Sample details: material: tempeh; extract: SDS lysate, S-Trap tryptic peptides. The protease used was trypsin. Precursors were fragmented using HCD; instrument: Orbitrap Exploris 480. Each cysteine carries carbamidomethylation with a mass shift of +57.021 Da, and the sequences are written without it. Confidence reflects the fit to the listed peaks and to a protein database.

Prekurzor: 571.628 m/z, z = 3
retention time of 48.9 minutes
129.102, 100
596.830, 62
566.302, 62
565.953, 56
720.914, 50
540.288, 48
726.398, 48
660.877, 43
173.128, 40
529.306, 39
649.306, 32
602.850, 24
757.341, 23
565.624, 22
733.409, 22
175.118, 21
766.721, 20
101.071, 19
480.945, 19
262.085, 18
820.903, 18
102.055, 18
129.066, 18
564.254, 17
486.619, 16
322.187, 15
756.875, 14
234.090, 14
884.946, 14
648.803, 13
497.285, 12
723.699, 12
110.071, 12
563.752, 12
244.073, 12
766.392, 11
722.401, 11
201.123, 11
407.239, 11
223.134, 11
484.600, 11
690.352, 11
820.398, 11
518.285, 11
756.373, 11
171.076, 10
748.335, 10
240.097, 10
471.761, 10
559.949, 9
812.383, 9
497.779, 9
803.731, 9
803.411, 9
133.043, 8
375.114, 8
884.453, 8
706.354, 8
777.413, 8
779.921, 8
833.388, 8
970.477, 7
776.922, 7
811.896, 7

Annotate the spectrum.
175.118 is y1; 407.239 is y7++; 471.761 is y8++; 540.288 is y9++; 596.830 is y10++; 660.877 is y11++; 726.398 is y12++; 484.600 is y12+++; 776.922 is y13++; 518.285 is y13+++; 262.085 is b2; 244.073 is b2-H2O; 375.114 is b3-H2O; 133.043 is a1; 234.090 is a2; 565.624 is p-H2O+++; 565.953 is p-NH3+++; 102.055 is imm(E); 110.071 is imm(H)

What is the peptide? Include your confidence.
CTMKLHENIARPSR
Posterior probability: 99%